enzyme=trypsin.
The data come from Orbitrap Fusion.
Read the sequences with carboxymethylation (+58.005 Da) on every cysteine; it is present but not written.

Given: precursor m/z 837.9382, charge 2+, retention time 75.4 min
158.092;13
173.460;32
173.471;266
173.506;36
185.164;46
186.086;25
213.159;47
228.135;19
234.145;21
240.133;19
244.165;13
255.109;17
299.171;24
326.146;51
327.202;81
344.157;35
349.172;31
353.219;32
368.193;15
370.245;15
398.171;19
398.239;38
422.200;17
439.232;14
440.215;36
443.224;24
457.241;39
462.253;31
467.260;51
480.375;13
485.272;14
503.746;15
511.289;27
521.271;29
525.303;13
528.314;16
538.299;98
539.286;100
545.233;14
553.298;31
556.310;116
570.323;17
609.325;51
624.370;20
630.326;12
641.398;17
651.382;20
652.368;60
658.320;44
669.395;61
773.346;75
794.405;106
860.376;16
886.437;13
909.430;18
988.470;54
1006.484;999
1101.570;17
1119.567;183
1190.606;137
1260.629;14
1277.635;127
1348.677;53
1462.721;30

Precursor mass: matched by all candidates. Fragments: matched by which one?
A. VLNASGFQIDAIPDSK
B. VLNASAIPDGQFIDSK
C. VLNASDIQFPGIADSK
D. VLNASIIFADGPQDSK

Answer: B

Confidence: near certain
Annotation: 158.092 is internal NA-CO, 185.164 is a2, 186.086 is internal NA, 213.159 is b2, 228.135 is internal LN, 234.145 is y2, 299.171 is internal LNA, 327.202 is b3, 344.157 is internal NASA, 349.172 is y3, 370.245 is a4, 398.239 is b4, 462.253 is y4, 467.260 is b5-H2O, 485.272 is b5, 503.746 is y9^2, 528.314 is a6, 538.299 is b6-H2O, 539.286 is b6-NH3, 545.233 is internal PDGQF, 556.310 is b6, 609.325 is y5, 641.398 is a7, 651.382 is b7-H2O, 652.368 is b7-NH3, 658.320 is internal PDGQFI, 669.395 is b7, 794.405 is y7, 909.430 is y8, 988.470 is y9-H2O, 1006.484 is y9, 1119.567 is y10, 1190.606 is y11, 1277.635 is y12, 1348.677 is y13, 1462.721 is y14